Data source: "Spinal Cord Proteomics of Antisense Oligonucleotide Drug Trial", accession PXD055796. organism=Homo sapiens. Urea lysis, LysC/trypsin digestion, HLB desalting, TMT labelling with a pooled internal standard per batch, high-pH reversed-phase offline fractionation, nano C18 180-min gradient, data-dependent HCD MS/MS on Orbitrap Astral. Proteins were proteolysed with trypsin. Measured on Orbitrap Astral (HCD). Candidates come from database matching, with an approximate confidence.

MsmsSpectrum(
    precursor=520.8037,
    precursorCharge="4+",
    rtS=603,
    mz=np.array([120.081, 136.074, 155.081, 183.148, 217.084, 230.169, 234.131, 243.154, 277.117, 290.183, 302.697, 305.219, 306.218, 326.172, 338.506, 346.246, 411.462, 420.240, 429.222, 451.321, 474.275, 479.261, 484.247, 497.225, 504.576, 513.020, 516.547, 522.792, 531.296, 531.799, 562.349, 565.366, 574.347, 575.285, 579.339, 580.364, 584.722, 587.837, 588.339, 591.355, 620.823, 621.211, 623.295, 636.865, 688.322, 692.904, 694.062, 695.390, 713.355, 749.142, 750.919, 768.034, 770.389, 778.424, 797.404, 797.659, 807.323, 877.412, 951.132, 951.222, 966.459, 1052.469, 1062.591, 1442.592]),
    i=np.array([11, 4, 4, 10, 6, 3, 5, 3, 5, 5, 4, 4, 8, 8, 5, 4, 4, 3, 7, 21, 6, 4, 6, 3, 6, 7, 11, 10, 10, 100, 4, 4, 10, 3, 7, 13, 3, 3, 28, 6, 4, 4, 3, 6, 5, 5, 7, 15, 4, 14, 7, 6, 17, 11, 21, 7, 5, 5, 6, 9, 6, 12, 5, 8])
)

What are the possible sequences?
1. (tmtpro)-RFPLEDIPLDEK(tmtpro) (confidence 99%)

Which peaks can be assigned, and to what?
* 451.321 = y(1)
* 580.364 = y(2)
* 695.390 = y(3)
* 1062.591 = b(6)
* 531.799 = b(6)++
* 588.339 = b(7)++
* 636.865 = b(8)++
* 750.919 = b(10)++
* 562.349 = y(2)-H2O
* 591.355 = b(2)-NH3
* 522.792 = b(6)-H2O++
* 579.339 = b(7)-H2O++
* 516.547 = precursor-NH3++++
* 326.172 = internal DIP
* 120.081 = imm. F